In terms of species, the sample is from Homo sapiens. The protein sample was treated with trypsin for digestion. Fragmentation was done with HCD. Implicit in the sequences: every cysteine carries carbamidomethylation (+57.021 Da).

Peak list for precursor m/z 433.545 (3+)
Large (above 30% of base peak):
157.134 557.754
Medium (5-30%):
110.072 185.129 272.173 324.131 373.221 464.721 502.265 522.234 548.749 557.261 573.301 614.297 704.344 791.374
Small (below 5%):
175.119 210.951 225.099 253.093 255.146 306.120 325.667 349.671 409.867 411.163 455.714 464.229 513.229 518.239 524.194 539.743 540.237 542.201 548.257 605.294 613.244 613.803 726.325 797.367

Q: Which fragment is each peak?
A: [(175.12, "y1 +R"), (272.17, "y2 +P"), (373.22, "y3 +T"), (502.27, "y4 +Q(deam)"), (573.30, "y5 +A"), (704.34, "y6 +M"), (791.37, "y7 +S"), (464.72, "y8^2 +H"), (522.23, "y9^2 +D"), (557.75, "y10^2 +A"), (614.30, "y11^2 +L"), (409.87, "y11^3"), (185.13, "b2 +AL"), (726.33, "b7"), (797.37, "b8 +A"), (255.15, "y2-NH3"), (455.71, "y8-H2O^2"), (513.23, "y9-H2O^2"), (548.75, "y10-H2O^2"), (605.29, "y11-H2O^2"), (157.13, "a2"), (225.10, "HS internal"), (253.09, "DH internal"), (324.13, "ADH internal"), (411.16, "ADHS internal"), (110.07, "Imm-H")]

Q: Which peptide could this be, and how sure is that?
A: ALADHSMAQ(deam)TPR
Probability correct: 0.99